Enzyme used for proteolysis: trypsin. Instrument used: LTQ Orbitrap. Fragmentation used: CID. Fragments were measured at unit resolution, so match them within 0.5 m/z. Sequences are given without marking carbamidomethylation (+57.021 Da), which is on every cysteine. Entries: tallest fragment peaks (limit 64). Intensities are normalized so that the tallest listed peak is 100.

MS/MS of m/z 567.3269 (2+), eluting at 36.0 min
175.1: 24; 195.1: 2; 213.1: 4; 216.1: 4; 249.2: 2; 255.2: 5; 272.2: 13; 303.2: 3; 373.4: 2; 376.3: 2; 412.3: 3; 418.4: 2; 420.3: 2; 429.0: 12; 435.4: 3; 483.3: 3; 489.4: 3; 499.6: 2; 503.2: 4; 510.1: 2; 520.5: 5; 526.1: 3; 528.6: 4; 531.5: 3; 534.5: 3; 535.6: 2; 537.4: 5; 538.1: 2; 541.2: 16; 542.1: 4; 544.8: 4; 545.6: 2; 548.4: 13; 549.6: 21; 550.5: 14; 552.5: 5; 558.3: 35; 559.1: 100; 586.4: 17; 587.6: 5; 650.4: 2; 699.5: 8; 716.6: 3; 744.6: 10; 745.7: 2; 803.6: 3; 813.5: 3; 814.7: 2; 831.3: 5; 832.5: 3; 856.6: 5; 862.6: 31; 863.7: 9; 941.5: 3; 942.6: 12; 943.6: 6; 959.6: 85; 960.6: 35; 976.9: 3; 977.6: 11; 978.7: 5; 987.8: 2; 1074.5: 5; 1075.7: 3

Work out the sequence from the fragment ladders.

Charge 2+ and m/z 567.3269 put the neutral mass of the precursor at 1132.639 Da.

y ions read from the C-terminal end; the starting point is water plus a proton (19.018):
y1 175.1: +156.1 = R
y2 303.2: +128.1 = K/Q
y ion 489.4: +186.2 = a mass that would fit W, or A + D, or E + G, or S + V
y ion 586.4: +97.0 = P
y ion 699.5: +113.1 = L/I
y ion 862.6: +163.1 = Y
y ion 977.6: +115.0 = D
What is left from the last y ion to MH+: 156.0 = R

b ladder (N-terminus first), start = proton (1.007):
b2 272.2: +271.2 = a mass that would fit D + R
b4 548.4: +276.2 = a mass that would fit E + F, or E + M(+15.99), or L/I + Y
b6 744.6: +196.2 = a mass that would fit P + V
b8 959.6: +215.0 = a mass that would fit K/Q + S, or N + T
Delta mass, final b ion to full peptide (MH+ minus water): 156.0 = R

From b 744.6, y 489.4 and the neutral mass: 99.3 = V
From b 744.6, y 303.2 and the neutral mass: 86.9 = S

Record: peptide RDYIPVSKR, matched; mass 1132.635 Da, calculated. These steps cannot tell L from I or K from Q.

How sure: 99%
Assigned peaks: 959.6 (b8) | 558.3 (parent-H2O++) | 960.6 (b8 13C) | 862.6 (y7) | 175.1 (y1) | 586.4 (y5) | 272.2 (b2) | 548.4 (b4) | 942.6 (b8-NH3) | 977.6 (y8) | 744.6 (b6) | 863.7 (y7 13C) | 699.5 (y6) | 943.6 (b8-NH3 13C) | 978.7 (y8 13C) | 255.2 (b2-NH3) | 587.6 (y5 13C) | 813.5 (b7-H2O) | 303.2 (y2) | 489.4 (y4) | 745.7 (b6 13C) | 814.7 (b7-H2O 13C)